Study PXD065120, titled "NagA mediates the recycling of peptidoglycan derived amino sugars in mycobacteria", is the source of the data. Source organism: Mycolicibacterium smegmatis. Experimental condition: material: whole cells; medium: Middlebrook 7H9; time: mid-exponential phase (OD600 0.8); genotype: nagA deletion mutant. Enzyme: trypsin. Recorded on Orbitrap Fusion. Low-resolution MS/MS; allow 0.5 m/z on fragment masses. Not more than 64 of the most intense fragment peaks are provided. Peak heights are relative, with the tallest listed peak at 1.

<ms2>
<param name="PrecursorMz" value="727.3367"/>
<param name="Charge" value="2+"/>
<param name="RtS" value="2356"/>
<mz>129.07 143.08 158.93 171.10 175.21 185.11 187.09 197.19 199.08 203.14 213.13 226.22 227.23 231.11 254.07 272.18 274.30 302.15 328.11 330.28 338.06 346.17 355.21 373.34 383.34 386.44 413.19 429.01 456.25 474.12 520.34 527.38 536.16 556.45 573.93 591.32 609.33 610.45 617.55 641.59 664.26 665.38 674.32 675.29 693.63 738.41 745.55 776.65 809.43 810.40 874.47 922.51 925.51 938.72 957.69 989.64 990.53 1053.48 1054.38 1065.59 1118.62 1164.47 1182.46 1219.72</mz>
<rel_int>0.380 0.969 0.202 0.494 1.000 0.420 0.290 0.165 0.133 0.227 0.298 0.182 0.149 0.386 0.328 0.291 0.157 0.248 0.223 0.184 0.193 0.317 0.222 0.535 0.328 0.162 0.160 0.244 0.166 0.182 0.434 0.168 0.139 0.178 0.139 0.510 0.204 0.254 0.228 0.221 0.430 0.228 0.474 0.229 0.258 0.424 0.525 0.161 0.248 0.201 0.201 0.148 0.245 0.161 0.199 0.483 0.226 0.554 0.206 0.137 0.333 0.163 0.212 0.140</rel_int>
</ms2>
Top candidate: GLTEDEAM(ox)AM(ox)VVR
Conf.: 99%
Chemical formula: C58H100N16O23S2 | Precursor mass error: -0.0 ppm | Bonds covered: 10 of 12 | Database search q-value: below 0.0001 | Protein: FeS assembly protein SufB (sufB, A0QWZ9) | Precursor neutral mass: 1452.659 Da
Labelled peaks:
- a2, 143.08
- b2, 171.10
- y1, 175.21
- b3, 272.18
- y2, 274.30
- y3-H2O, 355.21
- y3, 373.34
- y4, 520.34
- y9²⁺, 527.38
- y5, 591.32
- y6, 738.41
- y7, 809.43
- y9, 1053.48
- y9 iso1, 1054.38
- y10, 1182.46